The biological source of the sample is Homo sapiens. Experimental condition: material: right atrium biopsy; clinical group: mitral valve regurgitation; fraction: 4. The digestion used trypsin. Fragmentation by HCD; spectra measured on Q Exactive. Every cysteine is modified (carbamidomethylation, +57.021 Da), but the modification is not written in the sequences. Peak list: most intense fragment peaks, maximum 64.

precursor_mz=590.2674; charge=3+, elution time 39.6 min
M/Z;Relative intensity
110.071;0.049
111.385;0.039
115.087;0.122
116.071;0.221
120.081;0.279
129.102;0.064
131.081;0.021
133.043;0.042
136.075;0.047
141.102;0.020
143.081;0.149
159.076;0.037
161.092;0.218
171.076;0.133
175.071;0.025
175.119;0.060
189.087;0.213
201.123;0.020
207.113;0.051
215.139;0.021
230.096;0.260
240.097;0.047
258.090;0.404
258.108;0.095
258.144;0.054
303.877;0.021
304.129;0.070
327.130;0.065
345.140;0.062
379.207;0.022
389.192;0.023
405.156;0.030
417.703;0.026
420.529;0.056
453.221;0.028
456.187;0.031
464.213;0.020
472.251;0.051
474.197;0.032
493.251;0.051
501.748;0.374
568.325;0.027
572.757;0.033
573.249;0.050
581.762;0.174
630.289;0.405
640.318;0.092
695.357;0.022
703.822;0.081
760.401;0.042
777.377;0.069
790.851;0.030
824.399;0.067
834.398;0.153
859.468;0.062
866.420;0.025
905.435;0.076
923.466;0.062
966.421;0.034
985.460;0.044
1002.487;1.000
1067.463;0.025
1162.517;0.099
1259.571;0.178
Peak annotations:
110.07: imm. H
120.08: imm. F
133.04: imm. C(cam)
161.09: a2+
171.08: b2-H2O+
175.07: int(SS)
175.12: y1+
189.09: b2+
230.10: int(PC-CO)
258.09: int(PC)
258.11: b3-H2O+
345.14: b4-H2O+
379.21: y3+
389.19: y6++
405.16: int(FPC)
417.70: y7++
453.22: y8++
493.25: y4+
501.75: y9++
573.25: y10-NH3++
581.76: y10++
630.29: y11++
640.32: y5+
703.82: y12++
777.38: y6+
790.85: y14++
834.40: y7+
905.44: y8+
985.46: y9-NH3+
1002.49: y9+
1162.52: y10+
1259.57: y11+
Candidates:
1. STSSFPCPAGHFNGFR - 99%
Modifications: only the fixed ones
Chemical formula: C78H109N23O23S
Monoisotopic mass: 1767.7787 Da
Precursor mass error: +0.9 ppm
Explained intensity: 74%
Bonds covered: 12 of 15
Protein match: Galectin-3-binding protein (LGALS3BP, Q08380)
Residues: 555-570
Protein's organism: Homo sapiens
Stretches of unproven order: S1-T2, G14-F15